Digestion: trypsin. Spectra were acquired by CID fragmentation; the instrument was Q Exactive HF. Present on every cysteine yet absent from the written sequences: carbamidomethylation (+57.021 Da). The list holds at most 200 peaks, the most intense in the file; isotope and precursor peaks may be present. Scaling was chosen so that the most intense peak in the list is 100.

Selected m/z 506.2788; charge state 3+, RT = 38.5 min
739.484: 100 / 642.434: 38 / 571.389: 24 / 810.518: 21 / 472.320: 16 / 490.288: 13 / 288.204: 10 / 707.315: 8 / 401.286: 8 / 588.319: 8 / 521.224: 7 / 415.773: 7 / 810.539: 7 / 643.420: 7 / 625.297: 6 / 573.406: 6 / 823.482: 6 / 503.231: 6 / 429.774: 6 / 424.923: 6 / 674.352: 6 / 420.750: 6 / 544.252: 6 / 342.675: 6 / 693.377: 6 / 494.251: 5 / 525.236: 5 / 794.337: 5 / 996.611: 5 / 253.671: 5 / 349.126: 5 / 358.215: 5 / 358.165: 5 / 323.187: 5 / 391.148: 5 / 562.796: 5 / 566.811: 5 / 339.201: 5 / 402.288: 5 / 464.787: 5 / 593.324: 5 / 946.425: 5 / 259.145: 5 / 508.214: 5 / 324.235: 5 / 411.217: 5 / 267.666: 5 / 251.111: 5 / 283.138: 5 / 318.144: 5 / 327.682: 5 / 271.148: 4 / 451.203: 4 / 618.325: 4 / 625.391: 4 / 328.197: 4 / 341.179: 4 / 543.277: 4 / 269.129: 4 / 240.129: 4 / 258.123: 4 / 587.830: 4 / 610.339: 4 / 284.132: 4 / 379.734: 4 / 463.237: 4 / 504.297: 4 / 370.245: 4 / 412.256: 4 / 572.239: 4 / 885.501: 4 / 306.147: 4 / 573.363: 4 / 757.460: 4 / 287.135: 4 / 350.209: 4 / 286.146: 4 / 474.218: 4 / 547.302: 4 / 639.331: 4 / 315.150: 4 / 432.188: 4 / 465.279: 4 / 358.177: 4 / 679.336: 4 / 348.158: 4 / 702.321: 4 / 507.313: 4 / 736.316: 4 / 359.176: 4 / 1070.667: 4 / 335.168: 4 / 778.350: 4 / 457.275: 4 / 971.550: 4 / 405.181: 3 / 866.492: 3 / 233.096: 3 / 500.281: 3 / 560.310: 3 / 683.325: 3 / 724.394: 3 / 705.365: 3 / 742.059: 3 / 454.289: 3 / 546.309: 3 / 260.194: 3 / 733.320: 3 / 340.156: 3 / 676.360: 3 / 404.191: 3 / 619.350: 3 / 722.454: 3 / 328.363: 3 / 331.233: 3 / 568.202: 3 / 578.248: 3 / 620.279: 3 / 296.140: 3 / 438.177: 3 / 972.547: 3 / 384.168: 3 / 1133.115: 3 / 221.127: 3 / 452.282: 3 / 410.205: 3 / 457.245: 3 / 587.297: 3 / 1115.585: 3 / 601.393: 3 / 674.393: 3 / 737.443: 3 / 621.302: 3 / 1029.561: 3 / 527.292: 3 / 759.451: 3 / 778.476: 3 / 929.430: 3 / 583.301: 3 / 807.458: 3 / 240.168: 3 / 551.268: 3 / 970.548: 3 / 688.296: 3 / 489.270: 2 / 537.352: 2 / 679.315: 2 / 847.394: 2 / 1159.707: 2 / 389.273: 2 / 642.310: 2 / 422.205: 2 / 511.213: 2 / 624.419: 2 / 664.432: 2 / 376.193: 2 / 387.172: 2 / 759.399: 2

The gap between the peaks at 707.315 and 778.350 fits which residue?
Measured gap 71.035 versus residue mass 71.037: a match to alanine (A).

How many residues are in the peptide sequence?
15 residues in total.

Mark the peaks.
288.204 y(2) +LR | 401.286 y(3) +L | 472.320 y(4) +A | 571.389 y(5) +V | 642.434 y(6) +A | 739.484 y(7) +P | 370.245 y(7)++ | 810.518 y(8) +A | 996.611 y(9) +W | 707.315 b(7) | 778.350 b(8) +A | 946.425 b(10) +PA | 625.391 y(6)-NH3 | 722.454 y(7)-NH3 | 490.288 y(9)-NH3++ | 432.188 b(5)-H2O | 503.231 b(6)-H2O | 679.315 a(7) | 500.281 precursor-H2O+++ | 258.123 internal AW | 287.135 internal SAGA | 339.201 internal APAV

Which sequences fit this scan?
AYSAGAWAPAVALLR - 99%

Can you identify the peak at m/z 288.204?
Ion: y(2). m/z: 288.204. Corresponds to the last 2 residues (LR), charge 1+.

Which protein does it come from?
Prolyl 3-hydroxylase 3 (P3h3, Q8CG70), residues 49 to 63.